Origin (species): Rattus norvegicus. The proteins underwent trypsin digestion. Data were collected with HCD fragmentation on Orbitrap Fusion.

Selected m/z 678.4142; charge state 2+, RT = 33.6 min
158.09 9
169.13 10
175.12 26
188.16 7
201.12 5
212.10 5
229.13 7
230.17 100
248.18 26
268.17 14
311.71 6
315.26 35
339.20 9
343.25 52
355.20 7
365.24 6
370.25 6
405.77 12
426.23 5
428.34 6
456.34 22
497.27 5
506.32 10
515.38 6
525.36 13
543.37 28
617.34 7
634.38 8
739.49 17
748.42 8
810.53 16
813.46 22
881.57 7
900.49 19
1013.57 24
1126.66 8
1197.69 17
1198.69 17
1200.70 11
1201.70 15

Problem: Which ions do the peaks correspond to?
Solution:
* 230.17 = intact tag
* 343.25 = b1
* 315.26 = a1
* 543.37 = b3
* 175.12 = y1
* 1013.57 = y11
* 456.34 = b2
* 813.46 = y9
* 900.49 = y10
* 739.49 = b5
* 810.53 = b6
* 268.17 = PVA internal
* 525.36 = b3-18
* 339.20 = PVAA internal
* 158.09 = y1-17
* 229.13 = y2-17
* 881.57 = b7
* 617.34 = y7
* 355.20 = SPVA internal
* 428.34 = a2
* 515.38 = a3
* 201.12 = LS internal
* 497.27 = PVAAAS internal

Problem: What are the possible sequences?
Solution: (+229.16)-LLSPVAAASAAR 99%

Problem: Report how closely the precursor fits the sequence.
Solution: Calc. m/z 678.4140, error +0.2 ppm.

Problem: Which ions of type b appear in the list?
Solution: b1, b2, b3, b5, b6 and b7.

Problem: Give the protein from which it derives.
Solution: Diacylglycerol lipase-alpha (Dagla, Q5YLM1), residues 742 to 753.